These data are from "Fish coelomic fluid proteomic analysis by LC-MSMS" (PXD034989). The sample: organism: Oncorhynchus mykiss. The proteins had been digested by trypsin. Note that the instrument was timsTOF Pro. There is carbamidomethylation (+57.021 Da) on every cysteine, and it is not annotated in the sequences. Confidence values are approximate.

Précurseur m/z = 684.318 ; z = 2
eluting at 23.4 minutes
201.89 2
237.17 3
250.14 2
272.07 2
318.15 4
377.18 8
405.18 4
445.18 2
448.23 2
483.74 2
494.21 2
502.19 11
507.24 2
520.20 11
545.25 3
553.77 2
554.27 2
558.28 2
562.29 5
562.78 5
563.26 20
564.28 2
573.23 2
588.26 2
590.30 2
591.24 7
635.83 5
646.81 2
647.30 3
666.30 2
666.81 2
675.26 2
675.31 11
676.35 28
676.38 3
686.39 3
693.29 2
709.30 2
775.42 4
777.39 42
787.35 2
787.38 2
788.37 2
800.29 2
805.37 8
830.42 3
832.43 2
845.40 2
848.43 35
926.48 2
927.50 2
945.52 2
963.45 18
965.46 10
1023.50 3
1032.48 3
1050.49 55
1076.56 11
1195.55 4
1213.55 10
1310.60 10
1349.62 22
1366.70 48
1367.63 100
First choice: GPYSDATLECVR, 0.99
PTMs: only the fixed ones
Residues the ladder does not order: E9-R12
Fragment matches:
563.26: y4
676.35: y5
777.39: y6
848.43: y7
963.45: y8
1050.49: y9
1213.55: y10
1310.60: y11
318.15: b3
405.18: b4
520.20: b5
591.24: b6
805.37: b8
545.25: y4-18
830.42: y7-18
1032.48: y9-18
1195.55: y10-18
647.30: y11-17^2
502.19: b5-18
573.23: b6-18
787.35: b8-18
377.18: a4
675.31: precursor-18^2
1367.63: precursor